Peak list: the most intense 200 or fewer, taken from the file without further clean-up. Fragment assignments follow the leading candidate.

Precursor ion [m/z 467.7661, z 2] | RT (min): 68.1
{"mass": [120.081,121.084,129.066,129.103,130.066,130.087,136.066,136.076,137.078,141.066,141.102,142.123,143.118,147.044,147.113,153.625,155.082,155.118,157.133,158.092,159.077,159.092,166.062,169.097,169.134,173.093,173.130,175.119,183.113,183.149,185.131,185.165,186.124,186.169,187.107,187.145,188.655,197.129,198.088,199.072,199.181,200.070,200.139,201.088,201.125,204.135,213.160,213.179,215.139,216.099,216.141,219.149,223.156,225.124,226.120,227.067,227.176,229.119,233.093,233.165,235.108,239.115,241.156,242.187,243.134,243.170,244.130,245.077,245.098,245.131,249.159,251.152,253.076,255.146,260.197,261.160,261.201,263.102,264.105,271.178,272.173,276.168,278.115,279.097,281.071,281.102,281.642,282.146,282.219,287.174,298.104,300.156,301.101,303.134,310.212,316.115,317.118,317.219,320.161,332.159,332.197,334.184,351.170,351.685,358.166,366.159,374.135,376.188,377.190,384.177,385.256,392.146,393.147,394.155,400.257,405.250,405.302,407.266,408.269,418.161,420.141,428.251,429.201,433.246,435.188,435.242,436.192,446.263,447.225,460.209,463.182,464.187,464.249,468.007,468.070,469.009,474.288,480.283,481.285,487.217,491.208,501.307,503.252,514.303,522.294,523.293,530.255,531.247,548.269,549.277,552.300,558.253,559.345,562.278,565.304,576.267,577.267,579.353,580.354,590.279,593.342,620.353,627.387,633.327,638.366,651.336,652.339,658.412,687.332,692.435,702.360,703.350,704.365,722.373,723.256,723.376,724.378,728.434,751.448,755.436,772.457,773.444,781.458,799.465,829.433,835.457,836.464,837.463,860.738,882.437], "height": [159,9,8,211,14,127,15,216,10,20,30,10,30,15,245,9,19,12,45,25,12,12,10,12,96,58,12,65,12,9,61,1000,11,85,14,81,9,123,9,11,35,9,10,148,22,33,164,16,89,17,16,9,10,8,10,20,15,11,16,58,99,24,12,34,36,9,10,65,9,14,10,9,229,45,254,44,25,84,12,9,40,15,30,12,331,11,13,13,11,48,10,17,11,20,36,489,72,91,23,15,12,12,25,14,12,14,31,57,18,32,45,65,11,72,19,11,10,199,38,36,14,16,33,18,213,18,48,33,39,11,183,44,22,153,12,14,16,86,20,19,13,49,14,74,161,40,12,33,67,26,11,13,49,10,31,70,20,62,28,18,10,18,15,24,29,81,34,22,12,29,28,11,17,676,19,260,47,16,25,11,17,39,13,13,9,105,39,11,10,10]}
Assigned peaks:
mz,ion
147.11,y1 +K
260.20,y2 +L
407.27,y3 +F
522.29,y4 +D
651.34,y5 +E
722.37,y6 +A
835.46,y7 +I
213.16,b2 +VI
129.10,y1-18
130.09,y1-17
242.19,y2-18
243.17,y2-17
633.33,y5-18
704.37,y6-18
185.17,a2
298.10,internal AED-18
316.12,internal AED
374.14,internal EDF-18
376.19,internal DFL
392.15,internal EDF
429.20,internal IAED
463.18,internal AEDF
120.08,imm F
121.08,imm F 13C
186.17,a2 13C
261.20,y2 13C
317.12,internal AED 13C
377.19,internal DFL 13C
393.15,internal EDF 13C
408.27,y3 13C
464.19,internal AEDF 13C
523.29,y4 13C
652.34,y5 13C
723.38,y6 13C
724.38,y6 13C2
836.46,y7 13C
837.46,y7 13C2
Candidate: VIAEDFLK
Match probability: 0.99
PTMs: none
Monoisotopic mass: 933.5171 Da
Matched intensity: 50%
Cleavages seen: 7 of 7
Measured neutral mass: 933.518 Da

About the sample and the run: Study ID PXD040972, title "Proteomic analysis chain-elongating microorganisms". A chain-elongating enrichment culture dominated by Clostridium kluyveri was grown in batch bioreactors with ethanol as the only substrate (or with added acetate or butyrate) to test whether the catabolic stoichiometry shifts, for example to direct ethanol-to-hexanoate conversion. Whole-cell shotgun proteomics compared biomass from the inoculum with samples taken at the start of later metabolic phases of the ethanol-only batch, each injected in technical replicate. Conditions of this sample: organism: Clostridium kluyveri-dominated enrichment culture; material: cell pellet; medium: mineral medium. Protease: trypsin. The instrument was Q Exactive, and the fragmentation method was HCD.